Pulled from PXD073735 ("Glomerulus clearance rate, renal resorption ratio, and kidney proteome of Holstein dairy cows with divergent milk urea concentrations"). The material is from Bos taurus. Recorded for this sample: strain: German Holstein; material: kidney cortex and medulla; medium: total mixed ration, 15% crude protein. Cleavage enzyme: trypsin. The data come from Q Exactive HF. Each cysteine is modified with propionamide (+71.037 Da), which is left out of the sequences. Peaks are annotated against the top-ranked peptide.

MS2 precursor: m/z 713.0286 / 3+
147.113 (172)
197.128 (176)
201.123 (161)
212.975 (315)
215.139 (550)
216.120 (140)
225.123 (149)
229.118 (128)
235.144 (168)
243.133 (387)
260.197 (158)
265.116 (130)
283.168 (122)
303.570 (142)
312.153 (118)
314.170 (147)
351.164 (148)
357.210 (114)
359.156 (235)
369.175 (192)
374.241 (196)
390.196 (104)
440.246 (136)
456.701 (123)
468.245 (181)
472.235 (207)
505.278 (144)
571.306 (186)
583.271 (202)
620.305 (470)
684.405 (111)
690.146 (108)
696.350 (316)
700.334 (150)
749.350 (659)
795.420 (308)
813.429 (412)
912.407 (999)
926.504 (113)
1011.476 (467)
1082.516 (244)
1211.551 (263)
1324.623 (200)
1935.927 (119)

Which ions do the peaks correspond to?
147.113: y(1)
260.197: y(2)
374.241: y(3)
505.278: y(4)
620.305: y(5)
749.350: y(6)
912.407: y(7)
1011.476: y(8)
1082.516: y(9)
1211.551: y(10)
1324.623: y(11)
243.133: b(2)
813.429: b(8)
926.504: b(9)
357.210: y(3)-NH3
225.123: b(2)-H2O
312.153: b(3)-H2O
369.175: b(4)-H2O
468.245: b(5)-H2O
583.271: b(6)-H2O
696.350: b(7)-H2O
795.420: b(8)-H2O
215.139: a(2)
201.123: internal LS
229.118: internal DL
314.170: internal IEA
359.156: internal SGVD

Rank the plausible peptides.
ELSGVDLVIEAVYEDMNLK
Certainty: 99%

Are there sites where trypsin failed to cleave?
No, none.